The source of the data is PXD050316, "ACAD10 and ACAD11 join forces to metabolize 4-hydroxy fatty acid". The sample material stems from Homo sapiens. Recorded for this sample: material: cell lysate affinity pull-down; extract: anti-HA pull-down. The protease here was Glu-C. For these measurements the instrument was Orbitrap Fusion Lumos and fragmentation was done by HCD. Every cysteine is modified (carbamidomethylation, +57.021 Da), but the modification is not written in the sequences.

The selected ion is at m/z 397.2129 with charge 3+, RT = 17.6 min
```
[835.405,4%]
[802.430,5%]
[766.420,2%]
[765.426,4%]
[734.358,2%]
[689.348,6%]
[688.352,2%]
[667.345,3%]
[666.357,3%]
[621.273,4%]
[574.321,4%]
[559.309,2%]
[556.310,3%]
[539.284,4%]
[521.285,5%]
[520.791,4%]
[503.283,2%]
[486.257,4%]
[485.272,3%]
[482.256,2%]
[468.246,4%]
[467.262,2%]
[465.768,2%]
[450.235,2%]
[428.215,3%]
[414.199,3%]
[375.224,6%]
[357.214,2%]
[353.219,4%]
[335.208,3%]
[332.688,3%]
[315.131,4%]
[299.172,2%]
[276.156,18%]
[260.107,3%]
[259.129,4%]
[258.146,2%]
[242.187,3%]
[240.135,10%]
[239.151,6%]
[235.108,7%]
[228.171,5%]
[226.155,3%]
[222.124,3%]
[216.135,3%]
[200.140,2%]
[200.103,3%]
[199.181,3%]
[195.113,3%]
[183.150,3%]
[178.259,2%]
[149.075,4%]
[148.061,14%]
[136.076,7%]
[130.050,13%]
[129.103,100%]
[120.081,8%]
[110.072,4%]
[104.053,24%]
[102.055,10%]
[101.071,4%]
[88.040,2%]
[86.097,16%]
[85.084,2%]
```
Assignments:
imm(M) 104.05
y2 276.16
imm(L/I) 86.10
y1 148.06
y1-H2O 130.05
imm(E) 102.06
y3 375.22
y6 689.35
y7 802.43
y9-NH3++ 521.29
y4-NH3 486.26
y5 574.32
DAQ internal 315.13
y2-NH3 259.13
y9-H2O++ 520.79
imm(Q) 101.07
b2 260.11
y4-H2O 485.27
y5-H2O 556.31
LDAQ internal 428.22
DAQV internal 414.20
y4 503.28
y3-H2O 357.21
y8++ 465.77
y2-H2O 258.15
imm(D) 88.04
AQV internal 299.17
Putative peptide: MQKLDAQVKE - 99%
Modifications: none
Elemental formula: C50H88N14O17S
Monoisotopic mass: 1188.6173 Da
Precursor error: -0.3 ppm
Source protein: Dolichyl-diphosphooligosaccharide--protein glycosyltransferase subunit 1 (RPN1, P04843)
Protein positions: 551-560
Protein's organism: Homo sapiens
Precursor neutral mass: 1188.617 Da